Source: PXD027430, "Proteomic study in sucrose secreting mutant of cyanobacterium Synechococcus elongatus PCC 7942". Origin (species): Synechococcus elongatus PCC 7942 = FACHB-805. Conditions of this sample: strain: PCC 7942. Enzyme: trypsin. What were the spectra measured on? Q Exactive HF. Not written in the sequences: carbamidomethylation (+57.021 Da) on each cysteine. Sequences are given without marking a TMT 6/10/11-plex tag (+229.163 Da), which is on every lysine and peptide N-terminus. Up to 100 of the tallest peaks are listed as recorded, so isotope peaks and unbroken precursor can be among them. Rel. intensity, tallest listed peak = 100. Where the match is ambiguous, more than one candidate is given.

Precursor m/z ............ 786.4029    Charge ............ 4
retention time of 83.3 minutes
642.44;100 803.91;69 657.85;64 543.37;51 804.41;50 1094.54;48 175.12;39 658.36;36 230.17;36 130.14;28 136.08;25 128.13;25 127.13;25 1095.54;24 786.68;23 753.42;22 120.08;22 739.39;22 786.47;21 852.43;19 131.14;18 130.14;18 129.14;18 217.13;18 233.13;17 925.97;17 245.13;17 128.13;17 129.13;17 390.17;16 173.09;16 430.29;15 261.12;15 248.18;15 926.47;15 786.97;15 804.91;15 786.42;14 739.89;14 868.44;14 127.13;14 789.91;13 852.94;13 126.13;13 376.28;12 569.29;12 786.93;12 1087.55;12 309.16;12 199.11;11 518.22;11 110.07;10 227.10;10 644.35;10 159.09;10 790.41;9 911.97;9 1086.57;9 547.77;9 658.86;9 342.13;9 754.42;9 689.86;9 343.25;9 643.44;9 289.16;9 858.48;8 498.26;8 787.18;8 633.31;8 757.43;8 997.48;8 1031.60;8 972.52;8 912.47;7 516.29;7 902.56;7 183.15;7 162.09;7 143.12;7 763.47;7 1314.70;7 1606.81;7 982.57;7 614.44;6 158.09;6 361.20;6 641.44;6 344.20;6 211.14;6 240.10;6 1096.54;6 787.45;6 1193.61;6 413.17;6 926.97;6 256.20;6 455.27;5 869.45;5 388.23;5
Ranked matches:
  LTRENLGWDYEPFVVPEDALAHWR (prob. 99%)
Mods: only the fixed ones | Chemical formula: C143[13C]4H213N36[15N]O40 | Calculated monoisotopic mass: 3141.5875 Da | Precursor error: -1.6 ppm | Share of listed intensity explained: 62% | Backbone bonds with an ion: 15 of 23 | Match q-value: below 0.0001 | From protein: Transketolase (Synpcc7942_0538, Q31QU9) | Residues: 279-302 | Species: Synechococcus elongatus
Peak annotations: 175.12 y1; 361.20 y2; 498.26 y3; 569.29 y4; 753.42 y6; 868.44 y7; 997.48 y8; 1094.54 y9; 547.77 y9^2+; 1193.61 y10; 343.25 b1; 1314.70 b9; 657.85 b9^2+; 739.39 b10^2+; 1606.81 b11; 803.91 b11^2+; 852.43 b12^2+; 925.97 b13^2+; 158.09 y1-NH3; 199.11 int. EP-CO; 217.13 int. PF-CO; 227.10 int. EP; 245.13 int. PF; 342.13 int. PED; 344.20 int. PFV; 390.17 int. YEP; 413.17 int. PEDA; 110.07 Imm-H; 120.08 Imm-F; 136.08 Imm-Y; 159.09 Imm-W; 230.17 whole tag; 126.13 tag reporter; 127.13 tag reporter; 127.13 tag reporter; 128.13 tag reporter; 128.13 tag reporter; 129.13 tag reporter; 129.14 tag reporter; 130.14 tag reporter; 130.14 tag reporter; 131.14 tag reporter; 658.36 b9^2+ 13C; 658.86 b9^2+ 13C2; 739.89 b10^2+ 13C; 754.42 y6 13C; 804.41 b11^2+ 13C; 804.91 b11^2+ 13C2; 852.94 b12^2+ 13C; 869.45 y7 13C; 926.47 b13^2+ 13C; 926.97 b13^2+ 13C2; 1095.54 y9 13C; 1096.54 y9 13C2